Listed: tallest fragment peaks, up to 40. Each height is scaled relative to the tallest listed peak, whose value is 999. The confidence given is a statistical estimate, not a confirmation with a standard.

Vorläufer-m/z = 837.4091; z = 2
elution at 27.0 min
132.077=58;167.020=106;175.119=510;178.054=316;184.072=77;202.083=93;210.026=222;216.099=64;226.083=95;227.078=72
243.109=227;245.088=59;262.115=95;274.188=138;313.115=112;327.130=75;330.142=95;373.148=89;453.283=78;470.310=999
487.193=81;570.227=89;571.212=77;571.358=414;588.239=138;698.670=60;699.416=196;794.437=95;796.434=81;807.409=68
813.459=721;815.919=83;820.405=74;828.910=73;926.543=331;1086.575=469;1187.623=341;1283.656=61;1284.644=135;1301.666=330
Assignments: y4 at 470.310, y7 at 813.459, y1 at 175.119, y9 at 1086.575, y5 at 571.358, y10 at 1187.623, y8 at 926.543, y11 at 1301.666, NQ internal at 243.109, y6 at 699.416, y2 at 274.188, b5 at 588.239, y11-NH3 at 1284.644, b3 at 373.148, b5-H2O at 570.227, y7-NH3 at 796.434, b4 at 487.193, y4-NH3 at 453.283, b5-NH3 at 571.212, b2-H2O at 227.078, NT internal at 216.099, y11-H2O at 1283.656, b2 at 245.088
Peptide call: [Carbamyl]-SNQNTC[Carbamidomethyl]INQTPVVR
Posterior probability: 0.90
Modified residues: carbamylation on the N-terminus and carbamidomethylation on C6
Chemical formula: C66H112N24O25S
Monoisotopic mass: 1672.7951 Da
Matched intensity: 76%
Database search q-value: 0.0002
Organism: Candidatus Nitrospira
Precursor neutral mass: 1672.804 Da

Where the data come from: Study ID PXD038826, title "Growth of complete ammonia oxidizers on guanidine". Sampled organism(s): Candidatus Nitrospira inopinata. The proteins underwent trypsin digestion. The mass spectrometer used was Q Exactive HF, with HCD as the fragmentation method.